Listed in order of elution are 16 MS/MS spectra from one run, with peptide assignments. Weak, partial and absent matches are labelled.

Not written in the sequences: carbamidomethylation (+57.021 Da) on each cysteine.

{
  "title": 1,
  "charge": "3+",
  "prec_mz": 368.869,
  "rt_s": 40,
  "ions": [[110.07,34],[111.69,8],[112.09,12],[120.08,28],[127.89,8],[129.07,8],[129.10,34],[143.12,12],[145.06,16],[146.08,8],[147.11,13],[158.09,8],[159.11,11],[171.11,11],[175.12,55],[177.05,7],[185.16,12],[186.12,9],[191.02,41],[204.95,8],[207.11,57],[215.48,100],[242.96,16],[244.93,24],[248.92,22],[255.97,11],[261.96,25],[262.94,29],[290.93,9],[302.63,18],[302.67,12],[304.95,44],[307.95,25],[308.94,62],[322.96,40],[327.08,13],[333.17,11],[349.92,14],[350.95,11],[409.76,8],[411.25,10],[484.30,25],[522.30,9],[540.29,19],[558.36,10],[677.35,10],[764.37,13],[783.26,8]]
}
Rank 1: AGIVSHEVHR
Confidence in the match: 85%
Modifications: none | Matched intensity: 17% | Bond coverage: 6 of 9 | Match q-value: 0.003 | Protein's organism: Brachypodium distachyon
Matched peaks: 110.07 imm(H), 112.09 imm(R-NH3), 129.07 b2, 158.09 y1-NH3, 175.12 y1, 411.25 y3, 540.29 y4, 677.35 y5, 764.37 y6

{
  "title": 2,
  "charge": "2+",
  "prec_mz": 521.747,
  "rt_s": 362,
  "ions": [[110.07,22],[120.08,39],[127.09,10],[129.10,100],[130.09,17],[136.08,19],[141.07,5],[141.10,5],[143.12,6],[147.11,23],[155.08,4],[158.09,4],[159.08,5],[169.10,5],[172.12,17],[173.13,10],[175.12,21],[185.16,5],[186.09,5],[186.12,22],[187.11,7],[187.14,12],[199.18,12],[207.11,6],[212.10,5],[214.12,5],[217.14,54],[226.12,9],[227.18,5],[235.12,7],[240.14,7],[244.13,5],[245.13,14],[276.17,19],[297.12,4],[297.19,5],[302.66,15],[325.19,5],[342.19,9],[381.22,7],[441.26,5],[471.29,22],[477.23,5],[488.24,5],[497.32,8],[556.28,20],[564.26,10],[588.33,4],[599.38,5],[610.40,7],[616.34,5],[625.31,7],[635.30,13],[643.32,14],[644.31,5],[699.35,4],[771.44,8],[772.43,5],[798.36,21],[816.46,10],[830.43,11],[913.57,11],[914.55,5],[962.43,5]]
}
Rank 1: MLYASSNEK
Confidence in the match: 90%
Modifications: none | Matched intensity: 36% | Bond coverage: 5 of 8 | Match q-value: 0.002 | Protein's organism: Brachypodium distachyon
Matched peaks: 129.10 y1-H2O, 130.09 y1-NH3, 136.08 imm(Y), 147.11 y1, 217.14 a2, 245.13 b2, 477.23 y4, 564.26 y5, 635.30 y6, 798.36 y7
Likely interfering peptide: RGQVNSFGDKPGGLK, 3+, precursor 520.61. Ions: 342.19 b3, 441.26 b4, 471.29 y5, 599.38 y6, 771.44 y8

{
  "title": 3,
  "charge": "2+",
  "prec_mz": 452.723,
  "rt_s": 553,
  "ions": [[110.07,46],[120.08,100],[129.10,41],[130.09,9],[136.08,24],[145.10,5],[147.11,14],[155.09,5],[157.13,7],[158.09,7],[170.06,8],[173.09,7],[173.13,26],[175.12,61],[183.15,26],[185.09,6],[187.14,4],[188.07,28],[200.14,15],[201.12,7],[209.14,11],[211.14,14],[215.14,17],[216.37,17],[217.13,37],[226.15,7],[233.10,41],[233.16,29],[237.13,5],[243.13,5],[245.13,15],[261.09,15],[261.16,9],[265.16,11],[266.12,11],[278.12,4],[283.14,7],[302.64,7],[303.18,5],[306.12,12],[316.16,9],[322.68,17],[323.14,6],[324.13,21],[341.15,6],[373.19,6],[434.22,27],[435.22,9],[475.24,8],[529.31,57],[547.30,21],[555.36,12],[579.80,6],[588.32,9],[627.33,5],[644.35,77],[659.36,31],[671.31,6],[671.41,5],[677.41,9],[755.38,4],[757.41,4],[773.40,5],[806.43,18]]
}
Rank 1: MEPLMQR
Confidence in the match: 98%
Modifications: none | Matched intensity: 26% | Bond coverage: 6 of 6 | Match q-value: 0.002 | Protein's organism: Brachypodium distachyon
Matched peaks: 158.09 y1-NH3, 175.12 y1, 233.10 a2, 261.09 b2, 303.18 y2, 322.68 y5²⁺, 373.19 int. LMQ, 434.22 y3, 547.30 y4, 627.33 y5-NH3, 644.35 y5, 755.38 y6-H2O, 773.40 y6

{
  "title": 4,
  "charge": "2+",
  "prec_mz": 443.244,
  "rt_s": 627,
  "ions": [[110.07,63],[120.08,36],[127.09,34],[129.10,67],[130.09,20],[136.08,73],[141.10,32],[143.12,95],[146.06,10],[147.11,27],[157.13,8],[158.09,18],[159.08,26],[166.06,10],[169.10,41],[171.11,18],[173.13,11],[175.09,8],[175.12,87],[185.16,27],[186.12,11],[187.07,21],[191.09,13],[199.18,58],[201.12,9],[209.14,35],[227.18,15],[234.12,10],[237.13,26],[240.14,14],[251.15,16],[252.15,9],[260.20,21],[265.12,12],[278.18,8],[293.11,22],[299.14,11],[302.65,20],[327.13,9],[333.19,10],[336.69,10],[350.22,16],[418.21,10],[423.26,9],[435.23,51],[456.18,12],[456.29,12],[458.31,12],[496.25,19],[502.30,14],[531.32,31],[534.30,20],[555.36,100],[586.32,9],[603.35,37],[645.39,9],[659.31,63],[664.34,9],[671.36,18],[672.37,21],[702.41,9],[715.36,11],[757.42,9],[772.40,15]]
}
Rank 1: no peptide assigned

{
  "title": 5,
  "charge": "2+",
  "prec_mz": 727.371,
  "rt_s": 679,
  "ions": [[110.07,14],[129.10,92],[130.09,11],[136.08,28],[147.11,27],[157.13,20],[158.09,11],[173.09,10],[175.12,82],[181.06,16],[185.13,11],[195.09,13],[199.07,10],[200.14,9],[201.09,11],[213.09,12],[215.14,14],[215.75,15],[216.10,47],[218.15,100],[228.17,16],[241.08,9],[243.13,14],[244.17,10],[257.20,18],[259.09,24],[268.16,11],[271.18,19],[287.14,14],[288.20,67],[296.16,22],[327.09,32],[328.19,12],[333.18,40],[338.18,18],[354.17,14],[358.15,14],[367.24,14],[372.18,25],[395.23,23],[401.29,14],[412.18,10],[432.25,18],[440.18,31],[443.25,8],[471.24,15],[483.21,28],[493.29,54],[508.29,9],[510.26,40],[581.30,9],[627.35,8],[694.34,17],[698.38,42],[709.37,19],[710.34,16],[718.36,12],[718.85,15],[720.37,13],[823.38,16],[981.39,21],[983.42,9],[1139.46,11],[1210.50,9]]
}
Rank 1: unknown

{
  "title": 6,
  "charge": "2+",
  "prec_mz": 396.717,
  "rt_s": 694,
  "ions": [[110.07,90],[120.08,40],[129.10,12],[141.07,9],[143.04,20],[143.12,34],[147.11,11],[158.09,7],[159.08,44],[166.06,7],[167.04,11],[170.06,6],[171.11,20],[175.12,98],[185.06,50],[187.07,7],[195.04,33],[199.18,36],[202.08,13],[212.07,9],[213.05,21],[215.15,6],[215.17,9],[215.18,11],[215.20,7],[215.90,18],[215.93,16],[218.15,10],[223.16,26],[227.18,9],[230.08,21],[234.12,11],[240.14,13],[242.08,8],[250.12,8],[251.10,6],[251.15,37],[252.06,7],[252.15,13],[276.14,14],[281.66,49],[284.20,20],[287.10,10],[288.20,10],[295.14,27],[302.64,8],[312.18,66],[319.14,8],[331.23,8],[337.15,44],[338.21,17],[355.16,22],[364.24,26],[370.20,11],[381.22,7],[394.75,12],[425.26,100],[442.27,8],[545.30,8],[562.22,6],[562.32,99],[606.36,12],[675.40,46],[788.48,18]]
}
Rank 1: unassigned

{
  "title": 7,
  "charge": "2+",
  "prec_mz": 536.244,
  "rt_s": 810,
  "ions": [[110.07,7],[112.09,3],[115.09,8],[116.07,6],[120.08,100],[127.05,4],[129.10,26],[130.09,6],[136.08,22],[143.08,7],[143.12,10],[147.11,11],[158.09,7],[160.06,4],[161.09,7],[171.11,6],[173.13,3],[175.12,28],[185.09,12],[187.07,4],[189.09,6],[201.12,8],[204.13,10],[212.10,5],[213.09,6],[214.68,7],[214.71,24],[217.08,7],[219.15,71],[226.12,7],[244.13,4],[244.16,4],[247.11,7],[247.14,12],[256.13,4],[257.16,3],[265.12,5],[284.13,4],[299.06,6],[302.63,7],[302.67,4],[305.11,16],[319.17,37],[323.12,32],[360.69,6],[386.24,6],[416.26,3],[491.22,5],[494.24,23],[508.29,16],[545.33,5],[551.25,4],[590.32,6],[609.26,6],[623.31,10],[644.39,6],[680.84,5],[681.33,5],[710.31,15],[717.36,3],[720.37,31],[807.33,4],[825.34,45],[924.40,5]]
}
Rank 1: FVDTDGRFD
Confidence in the match: 90%
Modifications: none | Matched intensity: 36% | Bond coverage: 5 of 8 | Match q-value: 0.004 | Protein's organism: Brachypodium distachyon
Matched peaks: 112.09 imm(R-NH3), 120.08 imm(F), 219.15 a2, 247.14 b2, 494.24 y4, 609.26 y5, 710.31 y6, 807.33 y7-H2O, 825.34 y7, 924.40 y8

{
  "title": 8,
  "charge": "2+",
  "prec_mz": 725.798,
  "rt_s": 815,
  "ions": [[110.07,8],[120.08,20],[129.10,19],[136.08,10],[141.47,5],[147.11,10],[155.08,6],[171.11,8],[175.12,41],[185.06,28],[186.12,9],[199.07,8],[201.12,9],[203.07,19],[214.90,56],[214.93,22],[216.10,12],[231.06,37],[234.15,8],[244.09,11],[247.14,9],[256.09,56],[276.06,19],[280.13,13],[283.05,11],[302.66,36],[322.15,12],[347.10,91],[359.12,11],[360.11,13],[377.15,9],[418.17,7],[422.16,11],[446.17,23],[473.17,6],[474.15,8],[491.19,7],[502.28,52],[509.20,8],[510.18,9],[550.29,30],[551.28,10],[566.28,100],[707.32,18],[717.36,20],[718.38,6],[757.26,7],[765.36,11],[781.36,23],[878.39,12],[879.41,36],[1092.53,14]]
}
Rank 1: unassigned

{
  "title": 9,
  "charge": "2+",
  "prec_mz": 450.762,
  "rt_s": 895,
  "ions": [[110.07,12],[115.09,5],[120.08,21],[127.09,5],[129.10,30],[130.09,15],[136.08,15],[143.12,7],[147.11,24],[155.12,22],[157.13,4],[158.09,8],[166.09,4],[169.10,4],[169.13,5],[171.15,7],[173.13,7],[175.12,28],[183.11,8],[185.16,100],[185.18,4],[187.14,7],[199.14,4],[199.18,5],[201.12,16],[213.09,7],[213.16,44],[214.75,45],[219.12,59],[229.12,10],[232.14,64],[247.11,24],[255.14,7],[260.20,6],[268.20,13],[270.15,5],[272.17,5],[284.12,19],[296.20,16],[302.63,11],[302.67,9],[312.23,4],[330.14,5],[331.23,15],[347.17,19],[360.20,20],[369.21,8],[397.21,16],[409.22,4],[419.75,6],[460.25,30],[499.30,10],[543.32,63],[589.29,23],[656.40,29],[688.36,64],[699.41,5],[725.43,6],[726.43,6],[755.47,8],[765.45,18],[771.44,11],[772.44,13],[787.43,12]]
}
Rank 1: VLVLEDGR
Confidence in the match: 65%
Matched peaks: 158.09 y1-NH3, 175.12 y1, 185.16 a2, 213.16 b2, 232.14 y2, 312.23 b3, 330.14 y3-NH3, 347.17 y3, 589.29 y5, 688.36 y6
Likely interfering peptide: M(+15.99)VIPDALK, 2+, precursor 451.76. Ions: 147.11 y1, 247.11 b2, 260.20 y2, 331.23 y3, 360.20 b3, 543.32 y5, 656.40 y6, 755.47 y7

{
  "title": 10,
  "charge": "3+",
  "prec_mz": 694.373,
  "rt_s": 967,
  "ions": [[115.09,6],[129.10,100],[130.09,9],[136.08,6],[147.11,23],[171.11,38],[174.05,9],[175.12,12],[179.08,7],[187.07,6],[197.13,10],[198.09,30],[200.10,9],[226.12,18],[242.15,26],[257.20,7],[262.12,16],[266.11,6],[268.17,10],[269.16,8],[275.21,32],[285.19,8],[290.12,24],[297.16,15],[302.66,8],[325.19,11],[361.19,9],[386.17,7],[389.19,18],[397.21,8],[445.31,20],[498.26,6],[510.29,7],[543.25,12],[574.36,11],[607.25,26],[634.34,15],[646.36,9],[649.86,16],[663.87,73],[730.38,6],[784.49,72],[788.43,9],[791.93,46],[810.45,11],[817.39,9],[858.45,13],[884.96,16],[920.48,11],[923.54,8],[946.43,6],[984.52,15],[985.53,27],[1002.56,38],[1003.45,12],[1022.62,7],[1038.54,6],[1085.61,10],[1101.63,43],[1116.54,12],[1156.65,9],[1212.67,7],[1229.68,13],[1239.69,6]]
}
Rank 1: IGAAGEPSELAVKQNAEGLAR
Confidence in the match: 99%
Modifications: none | Matched intensity: 18% | Bond coverage: 10 of 20 | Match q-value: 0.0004 | Protein's organism: Brachypodium distachyon
Matched peaks: 171.11 b2, 175.12 y1, 242.15 b3, 730.38 y7, 791.93 y15²⁺, 858.45 y8, 884.96 y17²⁺, 920.48 y18²⁺, 984.52 y20²⁺, 1085.61 y10, 1156.65 y11

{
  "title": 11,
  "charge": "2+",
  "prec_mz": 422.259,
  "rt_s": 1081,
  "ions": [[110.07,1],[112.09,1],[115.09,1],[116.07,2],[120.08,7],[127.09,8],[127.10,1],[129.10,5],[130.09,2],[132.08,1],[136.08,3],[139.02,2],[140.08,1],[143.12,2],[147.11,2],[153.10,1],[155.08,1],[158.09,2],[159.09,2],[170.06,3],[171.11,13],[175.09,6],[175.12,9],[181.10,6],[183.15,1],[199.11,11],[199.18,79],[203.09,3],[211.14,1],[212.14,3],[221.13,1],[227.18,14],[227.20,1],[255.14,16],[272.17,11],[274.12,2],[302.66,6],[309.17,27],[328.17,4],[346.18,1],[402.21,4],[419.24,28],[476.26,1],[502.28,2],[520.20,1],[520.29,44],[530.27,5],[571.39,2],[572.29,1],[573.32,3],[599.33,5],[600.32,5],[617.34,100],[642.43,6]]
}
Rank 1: IIPTFPR
Confidence in the match: 90%
Modifications: none | Matched intensity: 82% | Bond coverage: 5 of 6 | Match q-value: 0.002 | Protein's organism: Brachypodium distachyon
Matched peaks: 112.09 imm(R-NH3), 120.08 imm(F), 158.09 y1-NH3, 171.11 int. PT-CO, 175.12 y1, 181.10 int. PT-H2O, 183.15 int. IP-CO, 199.11 int. PT, 199.18 a2, 211.14 int. IP, 227.18 b2, 255.14 y2-NH3, 272.17 y2, 309.17 y5²⁺, 328.17 int. PTF-H2O, 346.18 int. PTF, 402.21 y3-NH3, 419.24 y3, 502.28 y4-H2O, 520.29 y4, 599.33 y5-H2O, 617.34 y5

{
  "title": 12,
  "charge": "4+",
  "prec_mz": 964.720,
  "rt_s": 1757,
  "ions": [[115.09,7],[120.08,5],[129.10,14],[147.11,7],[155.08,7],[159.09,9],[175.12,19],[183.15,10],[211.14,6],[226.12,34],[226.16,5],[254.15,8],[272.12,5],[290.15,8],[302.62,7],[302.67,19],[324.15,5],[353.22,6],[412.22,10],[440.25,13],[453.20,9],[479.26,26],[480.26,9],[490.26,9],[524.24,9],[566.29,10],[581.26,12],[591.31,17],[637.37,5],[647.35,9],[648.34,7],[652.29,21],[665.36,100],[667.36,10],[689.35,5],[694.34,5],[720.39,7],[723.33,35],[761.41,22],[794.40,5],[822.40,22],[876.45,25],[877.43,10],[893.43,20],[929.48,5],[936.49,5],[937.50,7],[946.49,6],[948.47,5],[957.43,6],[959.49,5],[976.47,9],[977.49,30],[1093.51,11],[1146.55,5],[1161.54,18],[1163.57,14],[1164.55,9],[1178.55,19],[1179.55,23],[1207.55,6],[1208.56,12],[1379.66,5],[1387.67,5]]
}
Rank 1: none found

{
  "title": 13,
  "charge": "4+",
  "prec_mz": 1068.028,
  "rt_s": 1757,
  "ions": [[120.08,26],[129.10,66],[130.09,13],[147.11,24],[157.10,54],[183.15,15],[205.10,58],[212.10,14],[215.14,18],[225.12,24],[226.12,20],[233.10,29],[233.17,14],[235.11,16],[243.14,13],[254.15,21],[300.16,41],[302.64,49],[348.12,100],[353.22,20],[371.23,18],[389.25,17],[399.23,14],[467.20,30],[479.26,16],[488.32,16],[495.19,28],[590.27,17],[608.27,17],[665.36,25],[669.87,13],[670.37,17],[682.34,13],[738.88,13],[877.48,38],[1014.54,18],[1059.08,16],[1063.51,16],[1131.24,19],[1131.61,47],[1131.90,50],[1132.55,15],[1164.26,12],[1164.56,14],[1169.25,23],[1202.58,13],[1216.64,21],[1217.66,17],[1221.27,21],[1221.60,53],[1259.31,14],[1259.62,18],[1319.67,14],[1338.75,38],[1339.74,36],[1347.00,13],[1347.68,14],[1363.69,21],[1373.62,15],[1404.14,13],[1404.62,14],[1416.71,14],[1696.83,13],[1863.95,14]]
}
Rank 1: TMDFLGVNPNSFDGHGNYTIGLRDQGVFPEIPYEVGGKK
Confidence in the match: 90%
Modifications: none | Matched intensity: 43% | Bond coverage: 12 of 38 | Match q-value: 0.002 | Protein's organism: Brachypodium distachyon
Matched peaks: 120.08 imm(F), 129.10 y1-H2O, 130.09 y1-NH3, 147.11 y1, 205.10 a2, 233.10 b2, 348.12 b3, 389.25 y4, 467.20 a4, 488.32 y5, 495.19 b4, 590.27 b5-H2O, 608.27 b5, 877.48 y8, 1063.51 precursor-H2O⁴⁺, 1131.24 y31³⁺, 1169.25 y32³⁺, 1216.64 y11, 1221.27 y34³⁺, 1221.60 y34³⁺ M+1, 1404.14 b26²⁺, 1696.83 b31²⁺

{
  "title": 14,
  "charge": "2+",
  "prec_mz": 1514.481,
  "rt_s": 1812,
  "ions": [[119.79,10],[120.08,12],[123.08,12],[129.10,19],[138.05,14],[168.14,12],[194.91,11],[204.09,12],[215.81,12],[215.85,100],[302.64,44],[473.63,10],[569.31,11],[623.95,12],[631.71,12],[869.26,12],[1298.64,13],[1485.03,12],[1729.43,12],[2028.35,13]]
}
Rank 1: no confident match

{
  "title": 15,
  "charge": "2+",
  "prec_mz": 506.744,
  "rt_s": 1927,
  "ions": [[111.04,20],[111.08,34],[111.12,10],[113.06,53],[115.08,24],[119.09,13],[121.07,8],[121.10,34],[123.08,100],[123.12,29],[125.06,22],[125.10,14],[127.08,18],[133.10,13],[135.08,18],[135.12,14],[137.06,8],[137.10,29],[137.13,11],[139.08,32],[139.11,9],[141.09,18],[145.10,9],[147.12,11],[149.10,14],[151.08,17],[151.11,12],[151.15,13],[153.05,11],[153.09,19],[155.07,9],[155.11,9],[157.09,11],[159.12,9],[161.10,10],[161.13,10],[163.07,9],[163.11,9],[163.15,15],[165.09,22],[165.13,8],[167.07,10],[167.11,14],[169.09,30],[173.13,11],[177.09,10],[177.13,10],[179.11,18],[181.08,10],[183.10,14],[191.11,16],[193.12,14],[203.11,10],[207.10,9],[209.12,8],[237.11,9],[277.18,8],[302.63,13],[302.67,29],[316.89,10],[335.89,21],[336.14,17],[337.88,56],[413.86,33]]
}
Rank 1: unidentified

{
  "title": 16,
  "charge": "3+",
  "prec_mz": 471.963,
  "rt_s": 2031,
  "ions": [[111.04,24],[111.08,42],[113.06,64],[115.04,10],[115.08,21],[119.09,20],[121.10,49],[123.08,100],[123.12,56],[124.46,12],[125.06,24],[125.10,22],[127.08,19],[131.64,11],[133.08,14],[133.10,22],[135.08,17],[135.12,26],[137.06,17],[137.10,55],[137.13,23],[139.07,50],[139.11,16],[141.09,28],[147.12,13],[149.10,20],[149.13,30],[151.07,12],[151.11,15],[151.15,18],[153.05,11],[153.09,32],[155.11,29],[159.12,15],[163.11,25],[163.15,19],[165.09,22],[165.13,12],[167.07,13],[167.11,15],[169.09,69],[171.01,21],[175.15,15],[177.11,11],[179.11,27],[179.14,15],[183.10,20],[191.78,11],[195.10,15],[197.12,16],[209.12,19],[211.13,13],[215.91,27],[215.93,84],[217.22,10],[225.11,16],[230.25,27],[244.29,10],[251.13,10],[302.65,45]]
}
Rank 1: unidentified

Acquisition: Sample from Brachypodium distachyon. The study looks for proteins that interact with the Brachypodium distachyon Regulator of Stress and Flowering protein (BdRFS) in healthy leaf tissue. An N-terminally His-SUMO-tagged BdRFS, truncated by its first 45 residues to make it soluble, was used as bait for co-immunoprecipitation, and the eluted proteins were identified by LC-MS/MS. Conditions of this sample: material: leaf; health: healthy; extract: co-immunoprecipitation eluate, in-gel trypsin digest. Digest: trypsin. Spectra were recorded on Q Exactive HF using HCD fragmentation.